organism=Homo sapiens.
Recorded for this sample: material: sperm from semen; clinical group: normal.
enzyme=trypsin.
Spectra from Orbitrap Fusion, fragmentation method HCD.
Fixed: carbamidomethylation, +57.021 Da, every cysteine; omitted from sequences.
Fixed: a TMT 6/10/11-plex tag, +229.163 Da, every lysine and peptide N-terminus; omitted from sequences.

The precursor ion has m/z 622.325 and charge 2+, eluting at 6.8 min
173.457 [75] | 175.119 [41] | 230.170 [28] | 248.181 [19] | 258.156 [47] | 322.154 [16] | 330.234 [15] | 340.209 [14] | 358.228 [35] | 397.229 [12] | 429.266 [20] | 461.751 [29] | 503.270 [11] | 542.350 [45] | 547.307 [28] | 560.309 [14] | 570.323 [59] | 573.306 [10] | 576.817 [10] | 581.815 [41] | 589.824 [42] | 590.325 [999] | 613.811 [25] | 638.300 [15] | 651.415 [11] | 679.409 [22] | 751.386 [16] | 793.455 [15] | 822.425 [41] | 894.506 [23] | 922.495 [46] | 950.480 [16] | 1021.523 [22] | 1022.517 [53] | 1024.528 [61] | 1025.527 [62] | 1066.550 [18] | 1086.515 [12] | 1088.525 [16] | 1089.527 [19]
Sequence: QAIHNEM(+15.99)R - near certain, 99%
Mods: oxidation on M7
Formula: C48[13C]4H87N16[15N]O16S
Calculated monoisotopic mass: 1242.6342 Da
Explained intensity: 71%
Protein match: A-kinase anchor protein 3 (AKAP3, O75969)
Position in protein: 735-742
Organism: Homo sapiens
Precursor neutral mass: 1242.635 Da
Marked peaks:
y1 175.119
intact tag 230.170
y2-CH4SO 258.156
y2 322.154
a1 330.234
b4^2+ 340.209
b1 358.228
b5^2+ 397.229
b2 429.266
b6^2+ 461.751
b3 542.350
prec-CH4SO^2+ 590.325
prec-NH3^2+ 613.811
y5-CH4SO 638.300
a4 651.415
b4 679.409
y6-CH4SO 751.386
b5 793.455
y7-CH4SO 822.425
b6 922.495